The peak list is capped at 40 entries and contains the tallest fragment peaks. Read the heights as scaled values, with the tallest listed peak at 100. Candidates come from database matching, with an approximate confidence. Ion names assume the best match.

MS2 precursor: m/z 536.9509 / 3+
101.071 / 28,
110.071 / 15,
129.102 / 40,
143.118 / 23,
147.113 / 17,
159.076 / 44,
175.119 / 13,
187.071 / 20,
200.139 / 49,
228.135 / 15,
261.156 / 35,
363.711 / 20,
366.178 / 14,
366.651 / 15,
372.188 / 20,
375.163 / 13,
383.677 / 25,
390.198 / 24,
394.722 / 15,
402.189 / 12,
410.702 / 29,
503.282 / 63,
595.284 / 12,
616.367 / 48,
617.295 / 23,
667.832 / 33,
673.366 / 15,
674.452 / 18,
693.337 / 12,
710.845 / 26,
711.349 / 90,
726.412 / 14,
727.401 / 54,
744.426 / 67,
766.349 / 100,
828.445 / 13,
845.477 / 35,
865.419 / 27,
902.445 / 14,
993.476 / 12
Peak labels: 101.071 imm(Q) | 110.071 imm(H) | 129.102 y1-H2O | 147.113 y1 | 200.139 internal-VQ-CO | 228.135 internal-VQ | 261.156 y2 | 363.711 y6-H2O++ | 366.178 b3 | 372.188 y3-H2O | 375.163 b7-NH3++ | 383.677 b7++ | 390.198 y3 | 503.282 y4 | 595.284 b5 | 616.367 y5 | 726.412 y6-H2O | 727.401 y6-NH3 | 744.426 y6 | 766.349 b7 | 865.419 b8 | 993.476 b9
Best hit: DLHTQNGVQILENK (0.99)
Modified residues: none
Chemical formula: C68H113N21O24
Monoisotopic mass: 1607.8267 Da
Error: +2.6 ppm
Cleavages seen: 9 of 13
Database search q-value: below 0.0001
Measured neutral mass: 1607.831 Da
Residues the ladder does not order: D1-H3, T4-Q5, N6-G7

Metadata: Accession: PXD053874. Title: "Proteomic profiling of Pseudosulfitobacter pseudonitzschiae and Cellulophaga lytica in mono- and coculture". Species listed for the study: Cellulophaga lytica and Pseudosulfitobacter pseudonitzschiae. Experimental condition: material: cells from agar colonies; medium: RMAR agar (1.2% agar). Cleavage enzyme: trypsin. Run on Orbitrap Exploris 480, fragmented with HCD.